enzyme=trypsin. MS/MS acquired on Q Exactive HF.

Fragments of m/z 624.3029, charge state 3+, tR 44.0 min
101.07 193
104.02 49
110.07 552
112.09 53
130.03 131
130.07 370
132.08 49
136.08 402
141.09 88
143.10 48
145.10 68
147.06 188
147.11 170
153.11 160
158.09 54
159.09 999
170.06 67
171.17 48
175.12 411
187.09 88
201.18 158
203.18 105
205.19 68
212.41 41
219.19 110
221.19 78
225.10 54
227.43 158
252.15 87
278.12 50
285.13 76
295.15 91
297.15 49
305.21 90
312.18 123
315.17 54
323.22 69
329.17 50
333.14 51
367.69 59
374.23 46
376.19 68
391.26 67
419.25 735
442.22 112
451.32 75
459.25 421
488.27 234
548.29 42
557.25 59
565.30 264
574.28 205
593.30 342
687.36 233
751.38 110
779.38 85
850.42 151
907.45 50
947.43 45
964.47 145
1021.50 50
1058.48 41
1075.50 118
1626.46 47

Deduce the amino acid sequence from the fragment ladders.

The precursor has m/z 624.3029 and charge 3+, which gives a neutral mass of 1869.887 Da.

The y series goes from the C-terminus, and its starting value is water plus a proton (19.018):
y1 175.12: +156.10 = R
y2 312.18: +137.06 = H
y3 459.25: +147.07 = F
y4 574.28: +115.03 = D
y5 687.36: +113.08 = L/I
y6 850.42: +163.06 = Y
y7 964.47: +114.05 = N
Last y ion to whole peptide (MH+): 906.42 = an unresolved gap

b ions, from the N-terminus, starting at a proton (1.007):
b1 419.25: +418.24 = N with the terminal +304.21
b? 593.30: +174.05 = perhaps S + S
b? 779.38: +186.08 = W
b? 907.45: +128.07 = Q
b? 1021.50: +114.05 = N

The steps fix [+304.2054]-N[174.05 Da]WQNYLDFHR, where a mass stands for residues that they leave open. I and L are not distinguished.

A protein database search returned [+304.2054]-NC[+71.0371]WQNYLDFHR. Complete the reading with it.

C[+71.0371] accounts for the 174.05 gap (calc. 174.046).
The peptide's calculated mass is 1869.889 Da.

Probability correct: 0.90
Fragment matches: Imm-Q at 101.07; Imm-H at 110.07; Imm-R-NH3 at 112.09; Imm-Y at 136.08; y1-NH3 at 158.09; Imm-W at 159.09; y1 at 175.12; y2-NH3 at 295.15; y2 at 312.18; a1 at 391.26; b1 at 419.25; y3-NH3 at 442.22; y3 at 459.25; y4-NH3 at 557.25; a2 at 565.30; y4 at 574.28; b2 at 593.30; y5 at 687.36; a3 at 751.38; b3 at 779.38; y6 at 850.42; b4 at 907.45; y7-NH3 at 947.43; y7 at 964.47; b5 at 1021.50; y8-NH3 at 1075.50